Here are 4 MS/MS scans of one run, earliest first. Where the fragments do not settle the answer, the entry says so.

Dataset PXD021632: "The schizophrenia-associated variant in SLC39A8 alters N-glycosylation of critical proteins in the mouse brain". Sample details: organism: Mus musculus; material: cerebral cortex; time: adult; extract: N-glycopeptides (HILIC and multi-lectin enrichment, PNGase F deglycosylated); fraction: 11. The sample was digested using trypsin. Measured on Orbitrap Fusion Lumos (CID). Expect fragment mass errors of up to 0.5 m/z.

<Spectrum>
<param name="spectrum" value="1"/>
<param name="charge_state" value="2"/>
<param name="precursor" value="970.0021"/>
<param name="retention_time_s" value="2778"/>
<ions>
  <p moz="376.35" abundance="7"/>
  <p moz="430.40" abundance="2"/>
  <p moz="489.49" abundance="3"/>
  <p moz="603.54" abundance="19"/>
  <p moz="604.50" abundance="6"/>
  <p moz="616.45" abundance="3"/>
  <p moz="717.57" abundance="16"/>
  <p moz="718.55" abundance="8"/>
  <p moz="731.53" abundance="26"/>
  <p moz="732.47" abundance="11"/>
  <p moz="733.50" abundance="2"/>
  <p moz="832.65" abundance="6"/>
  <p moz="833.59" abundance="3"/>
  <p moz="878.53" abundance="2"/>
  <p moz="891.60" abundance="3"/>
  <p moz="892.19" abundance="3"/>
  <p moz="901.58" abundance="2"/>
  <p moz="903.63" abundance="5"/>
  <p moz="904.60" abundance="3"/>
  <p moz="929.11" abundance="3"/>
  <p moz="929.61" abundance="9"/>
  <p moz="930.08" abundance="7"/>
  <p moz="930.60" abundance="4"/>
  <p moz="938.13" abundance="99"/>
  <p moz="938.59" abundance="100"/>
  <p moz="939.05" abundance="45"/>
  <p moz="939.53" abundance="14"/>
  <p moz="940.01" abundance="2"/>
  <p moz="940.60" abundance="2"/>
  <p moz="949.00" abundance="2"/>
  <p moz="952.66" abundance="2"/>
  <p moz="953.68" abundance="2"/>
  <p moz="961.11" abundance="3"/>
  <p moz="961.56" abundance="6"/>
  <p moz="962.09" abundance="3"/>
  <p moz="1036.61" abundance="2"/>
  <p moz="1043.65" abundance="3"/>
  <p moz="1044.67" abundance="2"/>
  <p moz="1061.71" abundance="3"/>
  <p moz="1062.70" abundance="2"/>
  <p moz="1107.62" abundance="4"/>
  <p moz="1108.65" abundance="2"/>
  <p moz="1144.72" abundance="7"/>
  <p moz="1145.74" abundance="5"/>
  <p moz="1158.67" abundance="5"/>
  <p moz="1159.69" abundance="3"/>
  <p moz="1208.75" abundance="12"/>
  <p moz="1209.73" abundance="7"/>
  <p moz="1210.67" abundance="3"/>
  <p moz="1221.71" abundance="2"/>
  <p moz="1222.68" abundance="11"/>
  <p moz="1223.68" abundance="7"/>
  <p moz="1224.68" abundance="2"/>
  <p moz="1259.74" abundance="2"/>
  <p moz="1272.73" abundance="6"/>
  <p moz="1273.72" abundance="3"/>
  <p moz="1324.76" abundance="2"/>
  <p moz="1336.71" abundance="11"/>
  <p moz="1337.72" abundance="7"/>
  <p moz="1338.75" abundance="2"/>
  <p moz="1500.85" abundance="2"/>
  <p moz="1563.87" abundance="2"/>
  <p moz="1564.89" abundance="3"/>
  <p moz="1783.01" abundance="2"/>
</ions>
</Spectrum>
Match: [+229.1629]-SLWN[+0.9840]M[+15.9949]SAAN[+0.9840]NNIK[+229.1629] [low]; alternatively [+229.1629]-SLWN[+0.9840]M[+15.9949]SAANN[+0.9840]NIK[+229.1629] [low]
Same sequence; the site is what is uncertain.
Peak identities (best match):
| m/z | ion |
|---|---|
| 376.35 | y1 |
| 430.40 | b2 |
| 489.49 | y2 |
| 603.54 | y3 |
| 604.50 | y3 isotope |
| 616.45 | b3 |
| 717.57 | y4 |
| 718.55 | y4 isotope |
| 731.53 | b4 |
| 732.47 | b4 isotope |
| 832.65 | y5 |
| 833.59 | y5 isotope |
| 878.53 | b5 |
| 903.63 | y6 |
| 904.60 | y6 isotope |
| 961.11 | parent-H2O 2+ |
| 1036.61 | b7 |
| 1043.65 | y8-H2O |
| 1061.71 | y8 |
| 1062.70 | y8 isotope |
| 1107.62 | b8 |
| 1108.65 | b8 isotope |
| 1208.75 | y9 |
| 1209.73 | y9 isotope |
| 1222.68 | b9 |
| 1223.68 | b9 isotope |
| 1336.71 | b10 |
| 1337.72 | b10 isotope |
| 1563.87 | b12 |
| 1564.89 | b12 isotope |

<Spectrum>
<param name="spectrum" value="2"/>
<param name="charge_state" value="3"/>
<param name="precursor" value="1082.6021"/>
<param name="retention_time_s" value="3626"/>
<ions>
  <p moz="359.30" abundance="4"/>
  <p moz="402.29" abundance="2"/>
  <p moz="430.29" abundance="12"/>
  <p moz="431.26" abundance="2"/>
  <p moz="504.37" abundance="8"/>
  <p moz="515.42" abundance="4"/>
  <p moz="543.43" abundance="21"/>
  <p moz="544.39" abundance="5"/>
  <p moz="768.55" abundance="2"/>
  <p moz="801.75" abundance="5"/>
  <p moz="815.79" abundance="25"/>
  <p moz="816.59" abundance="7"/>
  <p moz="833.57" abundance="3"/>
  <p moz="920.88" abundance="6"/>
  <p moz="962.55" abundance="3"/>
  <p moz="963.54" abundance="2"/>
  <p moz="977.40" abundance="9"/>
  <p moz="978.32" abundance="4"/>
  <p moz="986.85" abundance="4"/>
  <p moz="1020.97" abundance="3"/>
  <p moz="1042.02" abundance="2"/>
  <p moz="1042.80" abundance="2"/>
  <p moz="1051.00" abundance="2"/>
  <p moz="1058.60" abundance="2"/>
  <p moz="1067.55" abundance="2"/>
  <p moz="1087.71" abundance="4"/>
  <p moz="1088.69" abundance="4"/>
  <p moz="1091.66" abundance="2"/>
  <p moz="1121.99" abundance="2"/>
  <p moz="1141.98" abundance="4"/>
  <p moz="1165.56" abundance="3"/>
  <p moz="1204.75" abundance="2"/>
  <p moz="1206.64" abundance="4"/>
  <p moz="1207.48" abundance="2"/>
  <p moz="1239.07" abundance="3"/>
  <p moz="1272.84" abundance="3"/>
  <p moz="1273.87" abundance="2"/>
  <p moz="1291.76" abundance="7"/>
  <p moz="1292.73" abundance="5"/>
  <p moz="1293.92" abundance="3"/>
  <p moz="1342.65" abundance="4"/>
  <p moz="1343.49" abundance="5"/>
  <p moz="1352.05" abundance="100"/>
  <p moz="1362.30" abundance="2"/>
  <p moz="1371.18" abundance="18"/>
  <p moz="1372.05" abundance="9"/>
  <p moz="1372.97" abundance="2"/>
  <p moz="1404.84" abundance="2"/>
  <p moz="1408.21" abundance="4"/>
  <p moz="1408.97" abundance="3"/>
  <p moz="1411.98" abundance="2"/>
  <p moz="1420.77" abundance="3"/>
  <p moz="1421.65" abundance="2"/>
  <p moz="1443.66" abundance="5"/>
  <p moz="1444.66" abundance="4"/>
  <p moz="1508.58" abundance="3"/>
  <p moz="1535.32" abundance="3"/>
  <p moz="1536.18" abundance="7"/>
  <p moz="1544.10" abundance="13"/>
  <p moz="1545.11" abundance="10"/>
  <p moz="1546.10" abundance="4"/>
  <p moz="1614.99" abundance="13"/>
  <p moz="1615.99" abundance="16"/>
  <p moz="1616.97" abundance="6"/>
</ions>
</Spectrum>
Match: [+229.1629]-EAIPQFSAAQK[+229.1629]PLLSLEETLN[+0.9840]VTER at M+2 [high]
Peak identities:
| m/z | ion |
|---|---|
| 359.30 | b1 |
| 402.29 | a2 |
| 430.29 | b2 |
| 431.26 | b2 isotope |
| 504.37 | y4 |
| 515.42 | a3 |
| 543.43 | b3 |
| 544.39 | b3 isotope |
| 768.55 | b5 |
| 815.79 | b11 2+ |
| 833.57 | y7 |
| 962.55 | y8 |
| 963.54 | y8 isotope |
| 977.40 | b14 2+ |
| 986.85 | y15 2+ |
| 1091.66 | y9 |
| 1141.98 | b17 2+ |
| 1204.75 | y10 |
| 1272.84 | b10 |
| 1273.87 | b10 isotope |
| 1291.76 | y11 |
| 1292.73 | y11 isotope |
| 1371.18 | b21 2+ |
| 1404.84 | y12 |
| 1535.32 | b24 2+ |
| 1614.99 | y14 |
| 1615.99 | y14 isotope |

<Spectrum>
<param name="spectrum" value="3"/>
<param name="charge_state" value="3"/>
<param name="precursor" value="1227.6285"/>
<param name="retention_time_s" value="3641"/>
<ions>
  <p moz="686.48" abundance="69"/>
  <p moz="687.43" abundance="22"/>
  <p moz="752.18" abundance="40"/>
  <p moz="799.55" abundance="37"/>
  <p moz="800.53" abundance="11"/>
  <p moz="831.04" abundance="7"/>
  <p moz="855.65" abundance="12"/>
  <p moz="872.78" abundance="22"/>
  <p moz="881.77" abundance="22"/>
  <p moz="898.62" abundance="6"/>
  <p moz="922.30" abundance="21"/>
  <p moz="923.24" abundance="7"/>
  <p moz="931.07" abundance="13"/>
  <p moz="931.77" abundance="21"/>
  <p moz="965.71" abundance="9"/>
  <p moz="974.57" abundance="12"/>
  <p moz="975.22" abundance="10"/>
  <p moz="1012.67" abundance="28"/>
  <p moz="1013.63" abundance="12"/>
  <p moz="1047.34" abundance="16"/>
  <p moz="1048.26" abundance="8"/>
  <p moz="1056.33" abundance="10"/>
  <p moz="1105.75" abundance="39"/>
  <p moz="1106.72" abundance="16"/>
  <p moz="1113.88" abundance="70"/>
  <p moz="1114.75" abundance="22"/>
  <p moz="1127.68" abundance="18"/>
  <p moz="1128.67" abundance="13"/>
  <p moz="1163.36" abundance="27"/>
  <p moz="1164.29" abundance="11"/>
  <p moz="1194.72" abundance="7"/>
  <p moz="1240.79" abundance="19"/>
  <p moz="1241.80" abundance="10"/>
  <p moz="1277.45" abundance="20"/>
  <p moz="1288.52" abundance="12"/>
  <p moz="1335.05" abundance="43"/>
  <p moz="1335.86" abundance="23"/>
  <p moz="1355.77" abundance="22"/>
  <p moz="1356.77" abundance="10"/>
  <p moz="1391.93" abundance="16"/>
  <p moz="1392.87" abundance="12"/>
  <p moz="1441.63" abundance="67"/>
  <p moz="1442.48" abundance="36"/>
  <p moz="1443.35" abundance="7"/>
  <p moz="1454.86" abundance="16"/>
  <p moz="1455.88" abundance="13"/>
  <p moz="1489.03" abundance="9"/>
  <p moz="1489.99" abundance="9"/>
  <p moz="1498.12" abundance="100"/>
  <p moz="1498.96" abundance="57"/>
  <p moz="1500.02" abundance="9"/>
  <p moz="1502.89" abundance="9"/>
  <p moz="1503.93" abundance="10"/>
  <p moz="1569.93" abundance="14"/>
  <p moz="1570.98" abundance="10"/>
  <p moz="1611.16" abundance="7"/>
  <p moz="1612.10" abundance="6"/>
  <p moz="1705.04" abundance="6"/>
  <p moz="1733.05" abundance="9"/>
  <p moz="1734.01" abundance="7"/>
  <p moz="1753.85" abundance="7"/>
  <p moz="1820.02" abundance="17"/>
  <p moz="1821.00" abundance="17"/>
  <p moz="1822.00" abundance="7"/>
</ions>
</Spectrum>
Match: [+229.1629]-RLSAVVSYPNADSATVSYDVDLDNVLPEWVR at M+1 [very low]; alternatively [+229.1629]-RLSAVVSYPN[+0.9840]ADSATVSYDVDLDNVLPEWVR [very low]
Peak identities (best match):
| m/z | ion |
|---|---|
| 686.48 | y5 |
| 687.43 | y5 isotope |
| 752.18 | b12 2+ |
| 799.55 | y6 |
| 800.53 | y6 isotope |
| 831.04 | b14 2+ |
| 855.65 | b6 |
| 872.78 | b15-H2O 2+ |
| 881.77 | b15 2+ |
| 898.62 | y7 |
| 922.30 | b16-H2O 2+ |
| 931.07 | b16 2+ |
| 965.71 | b17-H2O 2+ |
| 974.57 | b17 2+ |
| 1012.67 | y8 |
| 1013.63 | y8 isotope |
| 1047.34 | b18-H2O 2+ |
| 1056.33 | b18 2+ |
| 1105.75 | b8 |
| 1106.72 | b8 isotope |
| 1113.88 | b19 2+ |
| 1127.68 | y9 |
| 1128.67 | y9 isotope |
| 1163.36 | b20 2+ |
| 1240.79 | y10 |
| 1241.80 | y10 isotope |
| 1277.45 | b22 2+ |
| 1288.52 | y23 2+ |
| 1335.05 | b23 2+ |
| 1355.77 | y11 |
| 1356.77 | y11 isotope |
| 1391.93 | b24 2+ |
| 1441.63 | b25 2+ |
| 1454.86 | y12 |
| 1455.88 | y12 isotope |
| 1489.03 | b26-H2O 2+ |
| 1498.12 | b26 2+ |
| 1502.89 | b12 |
| 1569.93 | y13 |
| 1570.98 | y13 isotope |
| 1611.16 | b28 2+ |
| 1733.05 | y14 |
| 1734.01 | y14 isotope |
| 1753.85 | b30 2+ |
| 1820.02 | y15 |
| 1821.00 | y15 isotope |

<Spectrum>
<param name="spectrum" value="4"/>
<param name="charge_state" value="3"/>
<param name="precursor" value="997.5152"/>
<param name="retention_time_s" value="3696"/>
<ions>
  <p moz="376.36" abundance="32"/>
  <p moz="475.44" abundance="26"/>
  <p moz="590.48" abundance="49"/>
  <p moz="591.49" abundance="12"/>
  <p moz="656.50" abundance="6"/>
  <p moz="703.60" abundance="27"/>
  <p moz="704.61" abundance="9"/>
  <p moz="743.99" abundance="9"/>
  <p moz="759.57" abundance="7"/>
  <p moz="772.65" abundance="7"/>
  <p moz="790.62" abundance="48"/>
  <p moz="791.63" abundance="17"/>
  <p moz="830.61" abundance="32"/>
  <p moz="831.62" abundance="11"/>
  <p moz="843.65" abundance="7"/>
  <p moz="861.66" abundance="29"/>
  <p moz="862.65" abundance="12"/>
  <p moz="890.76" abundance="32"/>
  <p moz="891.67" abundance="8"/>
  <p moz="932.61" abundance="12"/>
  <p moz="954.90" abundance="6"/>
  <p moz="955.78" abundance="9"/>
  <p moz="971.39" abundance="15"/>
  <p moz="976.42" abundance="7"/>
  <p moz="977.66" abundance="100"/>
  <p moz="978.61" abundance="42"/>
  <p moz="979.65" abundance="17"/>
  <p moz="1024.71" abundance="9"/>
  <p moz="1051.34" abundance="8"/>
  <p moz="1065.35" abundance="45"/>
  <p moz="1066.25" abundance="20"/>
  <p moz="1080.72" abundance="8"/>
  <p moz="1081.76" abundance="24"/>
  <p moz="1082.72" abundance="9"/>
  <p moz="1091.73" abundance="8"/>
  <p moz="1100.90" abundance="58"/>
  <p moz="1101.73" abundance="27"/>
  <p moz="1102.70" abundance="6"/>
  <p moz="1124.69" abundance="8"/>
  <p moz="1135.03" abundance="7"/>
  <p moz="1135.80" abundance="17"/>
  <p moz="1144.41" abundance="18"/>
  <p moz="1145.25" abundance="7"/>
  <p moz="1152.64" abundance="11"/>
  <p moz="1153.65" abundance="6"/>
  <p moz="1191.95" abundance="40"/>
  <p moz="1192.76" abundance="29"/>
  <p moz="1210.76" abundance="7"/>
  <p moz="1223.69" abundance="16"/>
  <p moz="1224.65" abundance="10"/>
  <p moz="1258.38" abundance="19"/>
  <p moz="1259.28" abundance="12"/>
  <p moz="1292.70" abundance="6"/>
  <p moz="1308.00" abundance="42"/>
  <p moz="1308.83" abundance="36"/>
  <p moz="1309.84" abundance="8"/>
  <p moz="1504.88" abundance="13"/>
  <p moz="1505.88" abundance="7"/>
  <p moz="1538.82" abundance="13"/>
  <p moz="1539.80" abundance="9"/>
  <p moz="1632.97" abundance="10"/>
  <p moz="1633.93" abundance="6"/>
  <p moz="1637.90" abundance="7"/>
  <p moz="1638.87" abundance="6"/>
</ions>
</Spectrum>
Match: [+229.1629]-LGC[+57.0215]QAAFPN[+0.9840]TTLQFEGYASLDVK[+229.1629] at M+1 [moderate]; alternatively [+229.1629]-LGC[+57.0215]QAAFPNTTLQ[+0.9840]FEGYASLDVK[+229.1629] at M+1 [very low]; alternatively [+229.1629]-LGC[+57.0215]QAAFPN[+0.9840]TTLQ[+0.9840]FEGYASLDVK[+229.1629] [very low]
Either deamidation, or the instrument picked a heavier isotope.
Peak identities (best match):
| m/z | ion |
|---|---|
| 376.36 | y1 |
| 475.44 | y2 |
| 590.48 | y3 |
| 591.49 | y3 isotope |
| 703.60 | y4 |
| 704.61 | y4 isotope |
| 759.57 | b5 |
| 772.65 | y5-H2O |
| 790.62 | y5 |
| 791.63 | y5 isotope |
| 830.61 | b6 |
| 831.62 | b6 isotope |
| 843.65 | y6-H2O |
| 861.66 | y6 |
| 862.65 | y6 isotope |
| 890.76 | b14 2+ |
| 977.66 | b7 |
| 978.61 | b7 isotope |
| 1024.71 | y7 |
| 1065.35 | b17 2+ |
| 1080.72 | y17 2+ |
| 1081.76 | y8 |
| 1082.72 | y8 isotope |
| 1091.73 | b18-H2O 2+ |
| 1100.90 | b18 2+ |
| 1144.41 | b19 2+ |
| 1191.95 | b20-H2O 2+ |
| 1210.76 | y9 |
| 1258.38 | b21 2+ |
| 1308.00 | b22 2+ |
| 1504.88 | b12 |
| 1505.88 | b12 isotope |
| 1632.97 | b13 |
| 1633.93 | b13 isotope |